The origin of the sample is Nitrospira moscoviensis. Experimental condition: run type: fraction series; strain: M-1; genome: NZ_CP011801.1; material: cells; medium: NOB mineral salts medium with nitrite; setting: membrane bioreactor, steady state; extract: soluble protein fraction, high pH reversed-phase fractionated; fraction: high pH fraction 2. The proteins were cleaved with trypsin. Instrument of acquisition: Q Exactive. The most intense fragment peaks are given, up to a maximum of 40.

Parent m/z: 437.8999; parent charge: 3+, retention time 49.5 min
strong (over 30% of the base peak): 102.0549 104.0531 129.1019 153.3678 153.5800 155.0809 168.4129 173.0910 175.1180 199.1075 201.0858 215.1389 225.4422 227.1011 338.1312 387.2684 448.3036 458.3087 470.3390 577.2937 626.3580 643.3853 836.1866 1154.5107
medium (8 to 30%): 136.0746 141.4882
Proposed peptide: AEEPEIGQALVR
Estimated confidence: high, 90%
Mods: none | Monoisotopic mass: 1310.6830 Da | Measured neutral mass: 1310.678 Da | Order not shown by the fragments: A1-E2, E3-I6, G7-Q8, L10-V11
Ions assigned:
E immonium 102.05
a2 173.09
y1 175.12
b2 201.09
y3 387.27
y4 458.31
y6-NH3 626.36
y6 643.39